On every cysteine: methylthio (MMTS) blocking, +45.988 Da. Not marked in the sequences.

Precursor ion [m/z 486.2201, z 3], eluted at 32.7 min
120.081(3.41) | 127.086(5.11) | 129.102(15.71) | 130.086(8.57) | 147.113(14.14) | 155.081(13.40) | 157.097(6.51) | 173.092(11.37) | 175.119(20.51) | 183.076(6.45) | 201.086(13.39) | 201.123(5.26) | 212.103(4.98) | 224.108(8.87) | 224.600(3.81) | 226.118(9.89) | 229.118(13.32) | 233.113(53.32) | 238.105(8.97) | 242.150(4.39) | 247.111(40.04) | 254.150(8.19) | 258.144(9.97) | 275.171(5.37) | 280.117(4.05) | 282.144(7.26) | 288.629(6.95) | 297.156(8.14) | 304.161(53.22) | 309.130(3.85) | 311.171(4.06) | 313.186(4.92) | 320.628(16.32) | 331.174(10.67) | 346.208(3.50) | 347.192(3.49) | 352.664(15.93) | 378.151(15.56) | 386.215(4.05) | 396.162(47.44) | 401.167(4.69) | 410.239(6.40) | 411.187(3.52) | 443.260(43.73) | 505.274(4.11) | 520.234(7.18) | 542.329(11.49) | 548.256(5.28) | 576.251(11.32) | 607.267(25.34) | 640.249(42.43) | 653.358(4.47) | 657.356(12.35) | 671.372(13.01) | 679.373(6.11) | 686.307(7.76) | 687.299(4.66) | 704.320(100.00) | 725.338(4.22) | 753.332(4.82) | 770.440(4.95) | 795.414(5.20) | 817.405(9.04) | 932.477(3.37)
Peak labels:
- 175.119: y1
- 238.105: b5-H2O 2+
- 247.111: b5 2+
- 304.161: y2
- 309.130: b3
- 320.628: b6 2+
- 352.664: y6 2+
- 378.151: b4-H2O
- 396.162: b4
- 401.167: internal-PSTD
- 520.234: y4
- 576.251: b6-CH4SO
- 607.267: y5
- 640.249: b6
- 686.307: y6-H2O
- 687.299: y6-NH3
- 704.320: y6
- 725.338: a7
- 753.332: b7
- 817.405: y7
Proposed sequence: HGNSPM[+15.9949]LPSTDER
Confidence: 99%
Modifications: oxidation on M6
Formula: C58H93N19O23S
Theoretical neutral mass: 1455.6412 Da
Mass error: -1.9 ppm
Intensity explained: 52%
Precursor neutral mass: 1455.638 Da

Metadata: The sample was prepared from Marchantia polymorpha. The peptides result from digestion with trypsin. Measured on Orbitrap Exploris 480 (HCD).